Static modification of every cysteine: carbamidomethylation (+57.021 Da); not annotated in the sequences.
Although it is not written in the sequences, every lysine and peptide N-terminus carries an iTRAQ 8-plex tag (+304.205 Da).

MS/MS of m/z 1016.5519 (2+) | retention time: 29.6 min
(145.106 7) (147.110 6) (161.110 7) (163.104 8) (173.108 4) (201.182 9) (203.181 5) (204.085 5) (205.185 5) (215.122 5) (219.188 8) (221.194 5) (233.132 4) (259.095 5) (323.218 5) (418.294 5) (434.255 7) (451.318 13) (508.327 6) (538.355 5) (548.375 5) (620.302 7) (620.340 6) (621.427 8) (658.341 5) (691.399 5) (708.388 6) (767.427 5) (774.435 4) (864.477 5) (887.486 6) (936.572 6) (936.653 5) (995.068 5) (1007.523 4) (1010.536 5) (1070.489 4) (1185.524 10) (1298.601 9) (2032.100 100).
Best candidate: EADFSTDDIILGK
ID confidence: confident
Modified residues: only the fixed ones
Formula: C76[13C]14H146N20[15N]2O30
Precursor error: -4.6 ppm
Share of listed intensity explained: 45%
Neutral mass: 2031.089 Da
Fragment matches: 451.32 = y1, 621.43 = y3, 434.26 = b1, 1070.49 = b7, 1185.52 = b8, 1298.60 = b9, 2032.10 = p

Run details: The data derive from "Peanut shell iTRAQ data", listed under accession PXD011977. Origin (species): Arachis hypogaea. Sample conditions: run type: fraction series; material: shell; extract: high-pH reversed-phase peptide fraction; itraq channels: mixed treatment conditions. Cleaved with trypsin. The instrument used was TripleTOF 5600.